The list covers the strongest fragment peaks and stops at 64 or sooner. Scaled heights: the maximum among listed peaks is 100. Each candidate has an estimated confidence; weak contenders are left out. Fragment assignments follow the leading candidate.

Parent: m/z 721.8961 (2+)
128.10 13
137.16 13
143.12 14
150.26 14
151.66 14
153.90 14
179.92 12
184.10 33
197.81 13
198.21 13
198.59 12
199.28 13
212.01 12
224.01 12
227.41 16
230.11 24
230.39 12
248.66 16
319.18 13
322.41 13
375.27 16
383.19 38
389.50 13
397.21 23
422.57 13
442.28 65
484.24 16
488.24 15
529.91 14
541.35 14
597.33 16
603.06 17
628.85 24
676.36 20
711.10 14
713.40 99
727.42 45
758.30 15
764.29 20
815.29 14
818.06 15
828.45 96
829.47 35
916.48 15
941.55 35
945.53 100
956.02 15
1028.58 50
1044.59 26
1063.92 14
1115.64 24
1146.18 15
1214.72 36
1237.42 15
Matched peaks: y4 (442.28); y5 +V (541.35); y7 +GE (727.42); y8 +T (828.45); y9 +I (941.55); y10 +S (1028.58); y11++ +K(succ) (628.85); b3-H2O (397.21); b4-H2O (484.24); b5-H2O (597.33)
Suggested sequence: VSK(succ)SITGEVPGIR (prob. 99%)
Modified residues: succinylation on K3
Intensity explained: 30%
Bond coverage: 7 of 12
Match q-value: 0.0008
Protein's organism: Saccharomyces cerevisiae
Order taken from the database: V1-S2, G7-E8, P10-R13

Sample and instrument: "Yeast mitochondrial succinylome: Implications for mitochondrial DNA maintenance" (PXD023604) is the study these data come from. Organism of origin: Saccharomyces cerevisiae. Cleavage enzyme: trypsin. Spectra were acquired by HCD fragmentation; the instrument was LTQ Orbitrap Elite.